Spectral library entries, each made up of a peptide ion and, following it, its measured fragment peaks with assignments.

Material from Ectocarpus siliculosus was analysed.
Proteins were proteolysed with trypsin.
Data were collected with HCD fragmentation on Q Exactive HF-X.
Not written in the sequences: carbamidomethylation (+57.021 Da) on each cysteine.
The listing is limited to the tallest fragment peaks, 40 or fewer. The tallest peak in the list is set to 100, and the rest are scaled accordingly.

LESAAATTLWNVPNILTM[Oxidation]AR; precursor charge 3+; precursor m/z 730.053
159.092 34 imm. W
175.119 10 y1
185.164 9
201.124 6
212.103 21 int(PN)
213.161 5
215.139 20 a2
243.134 19 b2
284.102 7
301.128 14 int(WN)
325.187 8 int(PNI)
330.167 6 b3
466.255 27 y8^2+
494.238 18 y4
506.273 7
543.320 6
592.838 5
607.325 21 y5
676.382 7
676.856 12
694.862 14
709.351 6
720.410 10 y6
727.363 10 b8-H2O
770.454 6 y7-CH4SO
777.424 5
818.307 5
822.436 6
834.451 27 y7
840.446 12 b9-H2O
858.461 6 b9
867.505 70 y8-CH4SO
931.502 100 y8
935.500 7
940.462 11
1030.569 8 y9
1045.508 5
1071.495 9
1144.606 8 y10
1158.579 6 b11
Certainty: confident

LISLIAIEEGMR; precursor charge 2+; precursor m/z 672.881
102.056 4 imm. E
110.072 4
120.081 13
123.117 4
129.103 9
136.076 13
147.113 5
159.092 5
173.129 14 int(IS-CO)
175.120 16 y1
185.129 4 int(IA)
199.181 100 a2
201.124 20 int(IS)
202.108 6
227.176 52 b2
229.119 4
255.171 7
296.198 41 b3-H2O
298.213 4 int(LIA)
314.208 47 b3
326.207 5
345.105 6
363.182 15 y3
367.235 8
381.288 9
385.246 9 int(SLIA)
399.298 8 a4
409.282 21 b4-H2O
427.295 14 b4
480.320 7
492.225 14 y4
498.333 5
621.267 20 y5
734.352 32 y6
773.425 4
805.390 92 y7
886.508 6
918.474 52 y8
1031.559 13 y9
1118.591 79 y10
Certainty: confident

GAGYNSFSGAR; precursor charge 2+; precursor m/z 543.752
84.045 14
84.081 17
86.097 100
101.071 15 a2
102.055 34
110.072 59
120.081 24 imm. F
129.066 14 b2
129.103 36
130.087 13
136.076 61 imm. Y
147.113 28
155.082 23
157.133 11
173.092 34
175.119 24 y1
183.077 19
186.087 13 b3
193.098 24
201.087 18
215.178 13
244.165 60
266.161 15
284.172 27
285.181 22
298.204 32
321.156 12
385.223 12
390.212 18 y4
499.303 44
537.277 16 y5
548.283 17
553.311 15
624.309 23 y6
649.831 13
658.835 41
663.309 25
715.377 16
738.354 41 y7
850.444 26
Certainty: confident

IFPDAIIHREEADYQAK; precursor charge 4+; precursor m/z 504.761
143.094 25
145.050 11
147.113 8 y1
184.133 18
193.139 24
200.139 14 y2-H2O
202.107 100
213.087 11
218.150 11 y2
233.165 25 a2
245.150 13
261.160 8 b2
284.127 11
284.186 30
284.683 45
302.196 10
324.217 8
325.722 13
334.728 22
345.238 8
346.150 7
367.260 8
378.910 8
384.735 18
406.751 8
425.775 11
426.274 15
485.286 39
526.325 15
528.329 8
567.364 14
585.375 15
585.959 13 y15^3+
623.794 8 y10^2+
624.300 12 y5
680.337 12 y11^2+
685.392 10
768.465 11
772.395 9 y13^2+
829.910 17 y14^2+
Certainty: confident